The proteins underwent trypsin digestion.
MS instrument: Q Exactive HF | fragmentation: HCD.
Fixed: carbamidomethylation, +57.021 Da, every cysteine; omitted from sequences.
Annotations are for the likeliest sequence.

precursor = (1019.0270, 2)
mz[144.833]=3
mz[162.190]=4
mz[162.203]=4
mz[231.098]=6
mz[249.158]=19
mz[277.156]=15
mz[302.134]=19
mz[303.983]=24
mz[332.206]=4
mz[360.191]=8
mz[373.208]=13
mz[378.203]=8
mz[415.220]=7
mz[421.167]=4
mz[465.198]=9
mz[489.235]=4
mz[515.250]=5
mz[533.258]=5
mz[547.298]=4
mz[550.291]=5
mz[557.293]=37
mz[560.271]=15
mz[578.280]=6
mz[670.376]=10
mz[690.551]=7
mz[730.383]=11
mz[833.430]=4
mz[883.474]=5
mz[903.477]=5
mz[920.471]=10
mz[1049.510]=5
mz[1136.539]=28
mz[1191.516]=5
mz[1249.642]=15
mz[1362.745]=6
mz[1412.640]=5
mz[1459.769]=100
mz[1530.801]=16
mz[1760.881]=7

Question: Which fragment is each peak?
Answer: 231.098 [int(TE)] | 249.158 [a_2+] | 277.156 [b_2+] | 302.134 [int(TEA)] | 360.191 [b_3-H2O+] | 373.208 [y_3+] | 378.203 [b_3+] | 465.198 [int(YTEA)] | 489.235 [b_4-H2O+] | 557.293 [y_5+] | 560.271 [b_5-H2O+] | 578.280 [b_5+] | 670.376 [y_6+] | 730.383 [y_13++] | 833.430 [y_7+] | 920.471 [y_8+] | 1049.510 [y_9+] | 1136.539 [y_10+] | 1249.642 [y_11+] | 1459.769 [y_13+] | 1530.801 [y_14+] | 1760.881 [y_16+]

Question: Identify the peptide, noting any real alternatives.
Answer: LYTEAPLLSESYLPSPEK
Confidence: 0.99
Other contenders: nothing close

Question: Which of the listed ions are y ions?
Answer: y3, y5, y6, y7, y8, y9, y10, y11, y13, y14 and y16.

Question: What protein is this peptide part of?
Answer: Phosphoinositide phospholipase C (PLCL1, A0A3Q1MTC3), residues 504 to 521.

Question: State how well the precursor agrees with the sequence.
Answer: The mass error is +2.0 ppm, as the calculated m/z is 1019.0250.